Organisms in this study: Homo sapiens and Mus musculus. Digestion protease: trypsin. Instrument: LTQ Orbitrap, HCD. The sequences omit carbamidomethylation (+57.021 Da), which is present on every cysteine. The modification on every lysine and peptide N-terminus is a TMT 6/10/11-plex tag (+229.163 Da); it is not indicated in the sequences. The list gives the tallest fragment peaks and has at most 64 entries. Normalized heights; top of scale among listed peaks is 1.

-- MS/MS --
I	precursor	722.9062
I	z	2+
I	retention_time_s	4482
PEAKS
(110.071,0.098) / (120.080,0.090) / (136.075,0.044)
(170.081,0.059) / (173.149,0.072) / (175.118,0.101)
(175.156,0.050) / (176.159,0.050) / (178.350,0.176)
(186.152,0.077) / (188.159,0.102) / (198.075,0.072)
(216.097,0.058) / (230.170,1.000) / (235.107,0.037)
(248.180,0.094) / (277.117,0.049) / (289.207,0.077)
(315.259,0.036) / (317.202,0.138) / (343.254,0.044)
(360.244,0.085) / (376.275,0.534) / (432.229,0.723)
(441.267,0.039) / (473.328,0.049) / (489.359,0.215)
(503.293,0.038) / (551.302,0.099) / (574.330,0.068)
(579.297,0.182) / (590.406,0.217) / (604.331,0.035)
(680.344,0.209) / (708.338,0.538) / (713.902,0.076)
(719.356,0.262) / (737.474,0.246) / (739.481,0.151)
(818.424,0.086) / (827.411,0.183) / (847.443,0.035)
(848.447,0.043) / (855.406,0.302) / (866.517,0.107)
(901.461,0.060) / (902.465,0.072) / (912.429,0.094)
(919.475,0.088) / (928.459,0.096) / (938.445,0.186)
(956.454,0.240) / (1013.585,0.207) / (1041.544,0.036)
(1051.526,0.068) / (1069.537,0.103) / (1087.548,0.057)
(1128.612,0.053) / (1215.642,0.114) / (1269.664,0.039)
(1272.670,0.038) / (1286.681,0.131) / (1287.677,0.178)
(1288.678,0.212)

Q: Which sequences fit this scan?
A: SDFEFTLK
Estimated confidence: 0.99

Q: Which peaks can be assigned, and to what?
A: 376.28 [y1 +K]; 489.36 [y2 +L]; 590.41 [y3 +T]; 737.47 [y4 +F]; 866.52 [y5 +E]; 1013.59 [y6 +F]; 1128.61 [y7 +D]; 317.20 [b1 +S]; 432.23 [b2 +D]; 579.30 [b3 +F]; 708.34 [b4 +E]; 855.41 [b5 +F]; 956.45 [b6 +T]; 1069.54 [b7 +L]; 938.45 [b6-H2O]; 1051.53 [b7-H2O]; 289.21 [a1]; 551.30 [a3]; 680.34 [a4]; 827.41 [a5]; 928.46 [a6]; 1041.54 [a7]; 713.90 [prec-H2O++]; 277.12 [int(FE)]; 120.08 [F immonium]; 230.17 [cleaved tag]

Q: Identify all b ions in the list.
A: b1, b2, b3, b4, b5, b6 and b7.